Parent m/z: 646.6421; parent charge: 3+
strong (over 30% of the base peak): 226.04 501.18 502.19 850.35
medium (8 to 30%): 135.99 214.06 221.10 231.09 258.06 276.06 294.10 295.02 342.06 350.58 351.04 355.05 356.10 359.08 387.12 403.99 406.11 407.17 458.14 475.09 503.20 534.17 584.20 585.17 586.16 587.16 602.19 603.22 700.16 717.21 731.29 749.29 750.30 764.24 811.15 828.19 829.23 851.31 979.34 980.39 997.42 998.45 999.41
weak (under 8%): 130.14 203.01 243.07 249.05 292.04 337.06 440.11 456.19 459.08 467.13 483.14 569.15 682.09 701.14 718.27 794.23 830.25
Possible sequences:
- FM(ox)YQNQIFTFTPQEK - confident
Calculated monoisotopic mass: 1936.9029 Da
Precursor error: +0.8 ppm
Cleavages seen: 12 of 14
Residues the ladder does not order: F1-M2, E14-K15
Fragment annotation: 135.99 is imm Y; 258.06 is y2-H2O; 276.06 is y2; 295.02 is b2; 387.12 is y3-NH3; 403.99 is y3; 440.11 is b3-H2O; 458.14 is b3; 459.08 is b3 isotope; 483.14 is y4-H2O; 501.18 is y4; 502.19 is y4 isotope; 569.15 is b4-NH3; 584.20 is y5-H2O; 585.17 is y5-NH3; 586.16 is b4; 587.16 is b4 isotope; 602.19 is y5; 682.09 is b5-H2O; 700.16 is b5; 701.14 is b5 isotope; 731.29 is y6-H2O; 749.29 is y6; 750.30 is y6 isotope; 828.19 is b6; 850.35 is y7; 851.31 is y7 isotope; 997.42 is y8

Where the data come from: The origin of the sample is Trichodesmium erythraeum IMS101. Conditions of this sample: strain: IMS101. Cleavage enzyme: trypsin. Instrument used: Orbitrap Fusion. Fragment tolerance: 0.5 m/z.